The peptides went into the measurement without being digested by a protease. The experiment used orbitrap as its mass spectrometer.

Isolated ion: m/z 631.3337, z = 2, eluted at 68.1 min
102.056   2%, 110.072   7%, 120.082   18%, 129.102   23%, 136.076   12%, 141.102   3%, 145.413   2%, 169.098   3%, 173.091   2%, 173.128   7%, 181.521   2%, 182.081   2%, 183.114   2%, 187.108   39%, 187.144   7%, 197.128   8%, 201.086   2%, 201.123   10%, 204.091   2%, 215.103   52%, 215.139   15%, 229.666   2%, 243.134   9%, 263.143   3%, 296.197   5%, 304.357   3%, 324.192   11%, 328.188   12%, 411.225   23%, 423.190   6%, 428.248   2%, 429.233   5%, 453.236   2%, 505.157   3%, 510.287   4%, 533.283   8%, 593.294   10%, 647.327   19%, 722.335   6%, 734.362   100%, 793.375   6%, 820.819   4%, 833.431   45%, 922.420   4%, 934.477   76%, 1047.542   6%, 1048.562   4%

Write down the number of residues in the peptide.
It contains 12 residues.

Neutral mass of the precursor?
1260.653 Da [(m/z − 1.00728) × 2].

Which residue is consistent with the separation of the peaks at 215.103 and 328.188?
Subtraction gives 113.085, which matches the residue mass of leucine or isoleucine (L/I) (113.084).

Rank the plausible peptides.
DVITVSNGGRIM (prob. 99%)

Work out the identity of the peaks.
y7 at 734.362 | y9 at 934.477 | b2 at 215.103 | y8 at 833.431 | a2 at 187.108 | b4-H2O at 411.225 | y6 at 647.327 | internal IT at 215.139 | b3 at 328.188 | internal TV at 201.123 | internal IT-H2O at 197.128 | y5 at 533.283 | internal TV-CO at 173.128 | internal IT-CO at 187.144 | b4 at 429.233 | b5-H2O at 510.287 | y2 at 263.143 | internal TV-H2O at 183.114

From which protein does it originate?
ER membrane protein complex subunit 1 (EMC1, Q8N766), residues 96 to 107.

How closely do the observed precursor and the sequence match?
A theoretical m/z of 631.3321 puts the error at +2.6 ppm.

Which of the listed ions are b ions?
b2, b3 and b4.